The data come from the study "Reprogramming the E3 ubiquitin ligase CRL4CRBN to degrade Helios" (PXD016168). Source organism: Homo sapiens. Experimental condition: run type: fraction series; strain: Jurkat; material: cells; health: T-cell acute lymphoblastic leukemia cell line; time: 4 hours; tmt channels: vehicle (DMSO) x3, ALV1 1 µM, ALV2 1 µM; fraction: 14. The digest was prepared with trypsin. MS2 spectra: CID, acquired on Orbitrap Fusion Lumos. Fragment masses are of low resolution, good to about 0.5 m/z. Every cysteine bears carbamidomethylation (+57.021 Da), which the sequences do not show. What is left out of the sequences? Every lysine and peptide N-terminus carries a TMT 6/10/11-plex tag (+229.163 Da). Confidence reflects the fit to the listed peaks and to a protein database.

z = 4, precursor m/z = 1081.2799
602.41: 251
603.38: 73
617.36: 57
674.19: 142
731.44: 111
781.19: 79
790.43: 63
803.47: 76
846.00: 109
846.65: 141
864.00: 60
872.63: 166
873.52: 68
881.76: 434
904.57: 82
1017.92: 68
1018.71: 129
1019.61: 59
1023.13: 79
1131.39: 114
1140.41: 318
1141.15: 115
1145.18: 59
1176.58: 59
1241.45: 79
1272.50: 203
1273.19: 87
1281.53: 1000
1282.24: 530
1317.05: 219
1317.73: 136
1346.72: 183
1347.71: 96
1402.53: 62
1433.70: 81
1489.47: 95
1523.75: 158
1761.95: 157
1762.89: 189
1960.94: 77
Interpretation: N[Deamidated]GQCLTGTNGISSGLAPGQPFPSSQGSLCISGTEEPEK [medium]; alternatively NGQCLTGTN[Deamidated]GISSGLAPGQPFPSSQGSLCISGTEEPEK [very low]
Same sequence; the site is what is uncertain.
Assignments under the best match: y3 602.41, y3 M+1 603.38, b10^2+ 617.36, y4 731.44, b5 803.47, b15^2+ 846.00, b16^2+ 881.76, b6 904.57, y17^2+ 1017.92, y7 1018.71, y7 M+1 1019.61, y19-18^2+ 1131.39, y19^2+ 1140.41, b9 1176.58, y22-18^2+ or y22-17^2+ 1272.50, y22^2+ 1281.53, y23^2+ 1317.05, b11 1346.72, b11 M+1 1347.71, b12 1433.70, b16 1761.95, b16 M+1 1762.89, y36^2+ 1960.94